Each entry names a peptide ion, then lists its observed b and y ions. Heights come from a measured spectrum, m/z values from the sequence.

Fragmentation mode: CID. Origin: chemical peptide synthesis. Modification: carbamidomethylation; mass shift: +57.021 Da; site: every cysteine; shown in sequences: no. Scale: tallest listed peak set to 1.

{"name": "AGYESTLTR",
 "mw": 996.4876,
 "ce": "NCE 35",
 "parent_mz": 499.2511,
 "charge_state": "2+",
 "Mz": [175.119, 276.167, 292.129, 389.251, 421.172, 435.222, 463.733, 490.298, 508.204, 577.330, 609.251, 706.373, 722.336, 823.383, 869.436, 926.458],
 "relInt": [0.04, 0.17, 0.13, 0.16, 0.30, 0.55, 0.09, 1.00, 0.03, 0.64, 0.04, 0.40, 0.06, 0.03, 0.06, 0.03],
 "ion": ["y_1", "y_2", "b_3", "y_3", "b_4", "y_7(2+)", "y_8(2+)", "y_4", "b_5", "y_5", "b_6", "y_6", "b_7", "b_8", "y_7", "y_8"]}

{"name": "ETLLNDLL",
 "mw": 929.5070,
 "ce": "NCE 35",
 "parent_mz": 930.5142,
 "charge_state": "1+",
 "Mz": [344.182, 457.266, 474.256, 571.309, 587.340, 686.336, 700.424, 799.420, 801.472],
 "relInt": [0.04, 0.05, 0.06, 0.09, 0.16, 0.38, 0.14, 1.00, 0.02],
 "ion": ["b_3", "b_4", "y_4", "b_5", "y_5", "b_6", "y_6", "b_7", "y_7"]}

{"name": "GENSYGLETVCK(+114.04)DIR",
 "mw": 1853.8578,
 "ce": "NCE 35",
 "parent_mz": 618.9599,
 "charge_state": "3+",
 "Mz": [187.071, 202.119, 288.203, 301.114, 323.188, 388.146, 403.230, 452.737, 503.261, 551.210, 567.782, 608.231, 624.324, 645.368, 652.835, 721.315, 726.825, 734.367, 777.883, 784.338, 805.398, 834.904, 840.880, 850.358, 904.467, 951.405, 1005.515, 1050.474, 1134.557],
 "relInt": [0.07, 0.01, 0.29, 0.04, 0.01, 0.11, 0.21, 0.08, 0.13, 0.40, 0.19, 0.07, 0.02, 0.04, 0.95, 0.13, 0.02, 0.43, 0.58, 0.18, 0.15, 1.00, 0.01, 0.04, 0.03, 0.01, 0.02, 0.02, 0.01],
 "ion": ["b_2", "y_3(2+)", "y_2", "b_3", "y_4(2+)", "b_4", "y_3", "y_6(2+)", "y_7(2+)", "b_5", "y_8(2+)", "b_6", "y_9(2+)", "y_4", "y_10(2+)", "b_7", "b_12(2+)", "y_11(2+)", "y_12(2+)", "b_13(2+)", "y_5", "y_13(2+)", "b_14(2+)", "b_8", "y_6", "b_9", "y_7", "b_10", "y_8"]}

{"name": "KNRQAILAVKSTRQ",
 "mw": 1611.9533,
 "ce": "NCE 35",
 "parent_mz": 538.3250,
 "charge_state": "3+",
 "Mz": [200.127, 243.145, 299.675, 303.178, 310.180, 356.217, 359.714, 395.233, 399.246, 404.225, 412.759, 448.277, 451.775, 491.257, 497.811, 508.317, 527.305, 561.859, 598.342, 605.375, 607.864, 619.352, 655.899, 685.915, 711.426, 718.421, 733.949, 742.936, 789.458, 824.510, 895.547, 902.542, 994.616],
 "relInt": [0.01, 0.02, 0.04, 0.02, 0.11, 0.21, 0.06, 0.13, 0.22, 0.13, 0.21, 0.29, 0.12, 1.00, 0.55, 0.10, 0.56, 0.12, 0.07, 0.08, 0.03, 0.69, 0.03, 0.06, 0.16, 0.26, 0.35, 0.14, 0.24, 0.12, 0.16, 0.07, 0.18],
 "ion": ["b_3(2+)", "b_2", "b_5(2+)", "y_2", "y_5(2+)", "b_6(2+)", "y_6(2+)", "y_7(2+)", "b_3", "y_3", "b_7(2+)", "b_8(2+)", "y_8(2+)", "y_4", "b_9(2+)", "y_9(2+)", "b_4", "b_10(2+)", "b_5", "b_11(2+)", "y_11(2+)", "y_5", "b_12(2+)", "y_12(2+)", "b_6", "y_6", "b_13(2+)", "y_13(2+)", "y_7", "b_7", "b_8", "y_8", "b_9"]}

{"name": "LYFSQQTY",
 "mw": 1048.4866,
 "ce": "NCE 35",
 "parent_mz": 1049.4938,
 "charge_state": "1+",
 "Mz": [411.187, 424.223, 511.255, 539.246, 626.278, 639.314, 767.372, 773.346, 868.420, 936.410],
 "relInt": [0.02, 0.02, 0.02, 0.04, 0.05, 0.23, 0.50, 0.26, 1.00, 0.02],
 "ion": ["y_3", "b_3", "b_4", "y_4", "y_5", "b_5", "b_6", "y_6", "b_7", "y_7"]}

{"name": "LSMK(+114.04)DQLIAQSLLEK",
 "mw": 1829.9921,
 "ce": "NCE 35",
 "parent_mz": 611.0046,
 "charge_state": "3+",
 "Mz": [201.123, 276.155, 295.181, 332.164, 359.211, 389.239, 394.729, 409.197, 451.271, 465.739, 502.324, 507.813, 522.281, 557.800, 571.843, 574.302, 589.356, 621.829, 629.356, 665.345, 689.329, 717.414, 721.887, 750.425, 778.429, 788.451, 815.945, 817.387, 842.951, 859.461, 901.535, 930.471, 1014.619, 1043.555, 1114.593],
 "relInt": [0.03, 0.06, 0.01, 0.02, 0.04, 0.14, 0.09, 0.05, 0.34, 0.25, 0.16, 0.06, 0.59, 0.35, 0.21, 0.16, 0.47, 0.08, 0.03, 0.13, 0.07, 0.50, 0.14, 0.11, 0.16, 1.00, 0.38, 0.18, 0.23, 0.14, 0.33, 0.30, 0.04, 0.08, 0.01],
 "ion": ["b_2", "y_2", "y_5(2+)", "b_3", "y_6(2+)", "y_3", "y_7(2+)", "b_6(2+)", "y_8(2+)", "b_7(2+)", "y_4", "y_9(2+)", "b_8(2+)", "b_9(2+)", "y_10(2+)", "b_4", "y_5", "b_10(2+)", "y_11(2+)", "b_11(2+)", "b_5", "y_6", "b_12(2+)", "y_12(2+)", "b_13(2+)", "y_7", "y_13(2+)", "b_6", "b_14(2+)", "y_14(2+)", "y_8", "b_7", "y_9", "b_8", "b_9"]}

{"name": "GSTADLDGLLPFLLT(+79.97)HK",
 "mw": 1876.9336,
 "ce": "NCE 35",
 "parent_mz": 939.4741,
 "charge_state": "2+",
 "Mz": [284.172, 317.146, 432.173, 465.186, 524.783, 545.257, 578.270, 581.325, 609.836, 660.284, 667.349, 691.354, 717.305, 723.891, 781.405, 816.923, 830.389, 838.422, 866.421, 867.447, 910.963, 943.473, 1040.526, 1048.559, 1161.643, 1187.594, 1218.665, 1300.678, 1333.692, 1446.776, 1561.803, 1632.840, 1731.835],
 "relInt": [0.02, 0.03, 0.07, 0.19, 0.08, 0.11, 0.08, 0.08, 0.08, 0.26, 0.11, 0.37, 0.17, 0.33, 0.14, 0.21, 0.65, 1.00, 0.26, 0.52, 0.77, 0.08, 0.10, 0.64, 0.22, 0.14, 0.78, 0.07, 0.37, 0.18, 0.02, 0.04, 0.03],
 "ion": ["y_2", "b_4", "b_5", "y_3", "y_8(2+)", "b_6", "y_4", "y_9(2+)", "y_10(2+)", "b_7", "y_11(2+)", "y_5", "b_8", "y_12(2+)", "y_13(2+)", "y_14(2+)", "b_9", "y_6", "b_16(2+)", "y_15(2+)", "y_16(2+)", "b_10", "b_11", "y_8", "y_9", "b_12", "y_10", "b_13", "y_11", "y_12", "y_13", "y_14", "b_16"]}

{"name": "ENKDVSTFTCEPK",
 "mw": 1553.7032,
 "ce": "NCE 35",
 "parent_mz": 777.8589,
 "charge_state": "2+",
 "Mz": [244.093, 337.161, 372.188, 373.208, 391.181, 441.705, 461.219, 487.215, 511.743, 533.239, 534.755, 586.283, 591.758, 634.286, 656.316, 673.315, 704.806, 713.338, 882.403, 921.431, 969.435, 1022.479, 1068.503, 1182.510, 1183.530, 1311.625, 1408.605],
 "relInt": [0.12, 0.07, 0.03, 0.17, 0.17, 0.05, 0.02, 0.10, 0.02, 0.12, 0.03, 0.13, 0.03, 0.18, 0.53, 0.08, 0.12, 1.00, 0.23, 0.03, 0.83, 0.03, 0.28, 0.03, 0.40, 0.13, 0.03],
 "ion": ["b_2", "b_6(2+)", "b_3", "y_3", "y_6(2+)", "y_7(2+)", "b_8(2+)", "b_4", "b_9(2+)", "y_4", "y_9(2+)", "b_5", "b_10(2+)", "y_5", "y_11(2+)", "b_6", "b_12(2+)", "y_12(2+)", "y_7", "b_8", "y_8", "b_9", "y_9", "b_10", "y_10", "y_11", "b_12"]}

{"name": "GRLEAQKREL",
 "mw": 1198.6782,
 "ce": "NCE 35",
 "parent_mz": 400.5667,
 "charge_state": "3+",
 "Mz": [214.130, 264.150, 273.174, 327.214, 328.180, 337.203, 372.722, 392.227, 417.246, 437.243, 456.257, 470.278, 493.785, 527.294, 534.799, 545.341, 655.352, 673.399],
 "relInt": [0.10, 0.17, 0.10, 0.13, 0.30, 0.07, 0.97, 0.43, 0.30, 0.07, 1.00, 0.27, 0.20, 0.47, 0.30, 0.77, 0.17, 0.07],
 "ion": ["b_2", "b_5(2+)", "y_4(2+)", "b_3", "b_6(2+)", "y_5(2+)", "y_6(2+)", "b_7(2+)", "y_3", "y_7(2+)", "b_4", "b_8(2+)", "y_8(2+)", "b_5", "b_9(2+)", "y_4", "b_6", "y_5"]}

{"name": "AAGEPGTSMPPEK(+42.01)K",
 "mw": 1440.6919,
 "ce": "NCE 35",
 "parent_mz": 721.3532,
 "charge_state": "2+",
 "Mz": [317.218, 329.146, 483.220, 543.314, 557.284, 584.267, 621.805, 640.366, 650.316, 671.299, 685.835, 771.407, 802.340, 858.439, 899.393, 959.487, 1016.508, 1113.561, 1125.488, 1295.594, 1299.625],
 "relInt": [0.04, 0.10, 0.01, 0.05, 1.00, 0.04, 0.05, 0.72, 0.09, 0.06, 0.02, 0.10, 0.44, 0.10, 0.03, 0.03, 0.03, 0.77, 0.04, 0.04, 0.01],
 "ion": ["y_2", "b_4", "b_6", "y_4", "y_10(2+)", "b_7", "y_11(2+)", "y_5", "y_12(2+)", "b_8", "y_13(2+)", "y_6", "b_9", "y_7", "b_10", "y_8", "y_9", "y_10", "b_12", "b_13", "y_12"]}

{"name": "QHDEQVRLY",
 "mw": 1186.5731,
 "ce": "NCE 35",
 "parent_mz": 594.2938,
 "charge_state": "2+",
 "Mz": [182.081, 266.125, 295.165, 381.152, 447.215, 451.266, 503.757, 510.194, 530.265, 550.335, 678.393, 737.321, 807.436, 893.422, 922.463, 1006.506],
 "relInt": [0.11, 0.04, 0.24, 0.04, 0.11, 1.00, 0.58, 0.07, 0.20, 0.42, 0.33, 0.11, 0.24, 0.02, 0.60, 0.07],
 "ion": ["y_1", "b_2", "y_2", "b_3", "b_7(2+)", "y_3", "b_8(2+)", "b_4", "y_8(2+)", "y_4", "y_5", "b_6", "y_6", "b_7", "y_7", "b_8"]}

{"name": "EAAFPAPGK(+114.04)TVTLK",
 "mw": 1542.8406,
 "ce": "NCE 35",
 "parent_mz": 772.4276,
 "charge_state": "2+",
 "Mz": [272.124, 361.245, 419.193, 460.313, 479.290, 514.809, 516.245, 542.775, 561.361, 563.335, 587.282, 636.869, 642.833, 672.388, 684.335, 699.375, 707.906, 741.357, 860.520, 957.573, 983.495, 1028.610, 1125.663, 1183.611, 1272.731, 1284.658, 1397.742],
 "relInt": [0.07, 0.03, 0.09, 0.01, 0.20, 0.03, 0.03, 0.01, 0.04, 0.96, 0.10, 0.53, 0.02, 0.10, 0.05, 0.02, 0.04, 0.02, 0.03, 0.46, 0.02, 0.08, 1.00, 0.02, 0.02, 0.02, 0.02],
 "ion": ["b_3", "y_3", "b_4", "y_4", "y_8(2+)", "y_9(2+)", "b_5", "b_10(2+)", "y_5", "y_10(2+)", "b_6", "y_11(2+)", "b_12(2+)", "y_12(2+)", "b_7", "b_13(2+)", "y_13(2+)", "b_8", "y_7", "y_8", "b_9", "y_9", "y_10", "b_11", "y_11", "b_12", "b_13"]}

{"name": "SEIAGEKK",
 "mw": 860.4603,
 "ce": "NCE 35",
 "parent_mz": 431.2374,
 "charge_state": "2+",
 "Mz": [147.113, 217.082, 275.208, 323.200, 330.166, 358.185, 387.721, 401.203, 404.250, 458.225, 461.272, 532.309, 587.267, 645.393, 715.362],
 "relInt": [0.09, 0.70, 0.41, 0.31, 0.28, 0.01, 0.08, 0.15, 0.16, 0.02, 0.40, 0.84, 0.22, 1.00, 0.03],
 "ion": ["y_1", "b_2", "y_2", "y_6(2+)", "b_3", "b_7(2+)", "y_7(2+)", "b_4", "y_3", "b_5", "y_4", "y_5", "b_6", "y_6", "b_7"]}

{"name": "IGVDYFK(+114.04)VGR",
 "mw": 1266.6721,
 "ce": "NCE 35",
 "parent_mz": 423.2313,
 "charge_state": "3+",
 "Mz": [166.108, 171.113, 175.119, 232.140, 270.181, 287.177, 331.209, 360.711, 385.208, 442.243, 469.243, 499.756, 518.777, 548.271, 549.291, 573.347, 577.801, 695.340, 720.415, 883.478, 937.478, 998.505],
 "relInt": [0.01, 0.07, 0.03, 0.32, 0.02, 0.24, 0.64, 0.15, 0.46, 0.31, 0.08, 0.15, 0.01, 0.14, 0.37, 0.21, 1.00, 0.12, 0.05, 0.02, 0.02, 0.01],
 "ion": ["y_3(2+)", "b_2", "y_1", "y_2", "b_3", "y_4(2+)", "y_3", "y_5(2+)", "b_4", "y_6(2+)", "b_7(2+)", "y_7(2+)", "b_8(2+)", "b_5", "y_8(2+)", "y_4", "y_9(2+)", "b_6", "y_5", "y_6", "b_7", "y_7"]}